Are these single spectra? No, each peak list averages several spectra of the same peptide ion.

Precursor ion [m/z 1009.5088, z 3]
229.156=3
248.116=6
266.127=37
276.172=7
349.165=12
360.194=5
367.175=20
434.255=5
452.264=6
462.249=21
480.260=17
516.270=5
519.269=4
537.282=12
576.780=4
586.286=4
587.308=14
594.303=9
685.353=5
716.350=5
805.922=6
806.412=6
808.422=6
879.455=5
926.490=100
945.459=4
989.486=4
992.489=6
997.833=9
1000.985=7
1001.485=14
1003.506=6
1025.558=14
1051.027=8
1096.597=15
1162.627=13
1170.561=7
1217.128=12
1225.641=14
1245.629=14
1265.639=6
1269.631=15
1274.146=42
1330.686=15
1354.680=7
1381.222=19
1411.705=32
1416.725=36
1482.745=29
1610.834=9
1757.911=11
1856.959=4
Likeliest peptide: GHATLGGPNTTYVFKAGEEAVPLEAGHRF
Probability correct: 0.99
Elemental formula: C136H204N38O41
Calculated monoisotopic mass: 3025.5046 Da
Backbone bonds with an ion: 18 of 28
Residues the ladder does not order: G1-A3, P8-Y12, P22-L23, G26-F29
Assignments:
ion	m/z
y8	926.49
y24^2+	1274.15
b3	266.13
y13	1411.71
y14	1482.75
b5-H2O	462.25
b4	367.18
y26^2+	1381.22
b5	480.26
b13	1269.63
y10	1096.60
y25^2+	1330.69
y9	1025.56
y11	1225.64
y23^2+	1245.63
b20^2+	1001.49
y5	587.31
b6	537.28
b4-H2O	349.17
y22^2+	1217.13
y16	1757.91
y15	1610.83
b7	594.30
b21^2+	1051.03
int(FK)	276.17
y12	1354.68
b12	1170.56
precursor-H2O^3+	1003.51
a5	452.26
y24-NH3^2+	1265.64
b20-H2O^2+	992.49
y15^2+	805.92
b16^2+	808.42
b3-H2O	248.12
y15^2+ iso1	806.41
y6	716.35
y4	516.27
y16^2+	879.46
b11-H2O	989.49
b6-H2O	519.27
b12-H2O^2+	576.78

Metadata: The sample under study is from Escherichia coli. How were the ions fragmented? By HCD.